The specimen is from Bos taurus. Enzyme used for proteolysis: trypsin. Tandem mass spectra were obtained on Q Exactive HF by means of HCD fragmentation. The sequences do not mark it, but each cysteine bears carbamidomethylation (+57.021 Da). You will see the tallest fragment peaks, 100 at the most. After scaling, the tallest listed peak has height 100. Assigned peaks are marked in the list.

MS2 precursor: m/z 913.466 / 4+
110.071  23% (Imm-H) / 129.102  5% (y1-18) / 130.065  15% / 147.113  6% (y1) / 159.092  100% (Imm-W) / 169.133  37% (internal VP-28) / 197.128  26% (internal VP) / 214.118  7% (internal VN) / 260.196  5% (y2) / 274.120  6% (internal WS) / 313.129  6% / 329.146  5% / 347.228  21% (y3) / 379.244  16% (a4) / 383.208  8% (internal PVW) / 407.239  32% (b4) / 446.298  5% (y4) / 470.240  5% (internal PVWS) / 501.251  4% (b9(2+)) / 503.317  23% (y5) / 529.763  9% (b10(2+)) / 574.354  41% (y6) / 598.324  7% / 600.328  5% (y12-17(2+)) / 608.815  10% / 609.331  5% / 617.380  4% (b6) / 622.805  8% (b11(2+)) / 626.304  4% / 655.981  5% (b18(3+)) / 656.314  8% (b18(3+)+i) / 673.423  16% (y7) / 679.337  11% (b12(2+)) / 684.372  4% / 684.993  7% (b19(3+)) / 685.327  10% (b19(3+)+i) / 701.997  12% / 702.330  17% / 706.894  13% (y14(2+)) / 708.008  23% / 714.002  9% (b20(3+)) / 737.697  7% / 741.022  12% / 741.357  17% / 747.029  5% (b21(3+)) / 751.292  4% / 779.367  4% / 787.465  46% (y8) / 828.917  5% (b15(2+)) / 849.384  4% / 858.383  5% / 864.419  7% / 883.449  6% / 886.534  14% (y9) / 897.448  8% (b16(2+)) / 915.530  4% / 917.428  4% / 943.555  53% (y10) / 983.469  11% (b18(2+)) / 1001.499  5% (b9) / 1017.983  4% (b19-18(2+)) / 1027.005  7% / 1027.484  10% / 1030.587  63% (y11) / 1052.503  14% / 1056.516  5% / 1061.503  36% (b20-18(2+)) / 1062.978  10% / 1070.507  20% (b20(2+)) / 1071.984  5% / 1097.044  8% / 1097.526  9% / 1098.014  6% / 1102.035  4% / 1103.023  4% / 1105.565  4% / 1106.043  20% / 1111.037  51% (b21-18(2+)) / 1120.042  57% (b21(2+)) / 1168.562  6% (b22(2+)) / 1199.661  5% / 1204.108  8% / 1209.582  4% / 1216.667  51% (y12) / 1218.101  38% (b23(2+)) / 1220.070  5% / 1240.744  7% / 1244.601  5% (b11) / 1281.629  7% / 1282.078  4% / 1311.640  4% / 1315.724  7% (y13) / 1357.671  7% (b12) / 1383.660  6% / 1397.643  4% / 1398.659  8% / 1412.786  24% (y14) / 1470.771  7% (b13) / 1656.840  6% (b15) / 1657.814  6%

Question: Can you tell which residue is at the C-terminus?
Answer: Lysine, written K.

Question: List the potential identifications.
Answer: LGVHPLSCHGWILGEHGDSSVPVWSGVNVAGVSLK (0.99)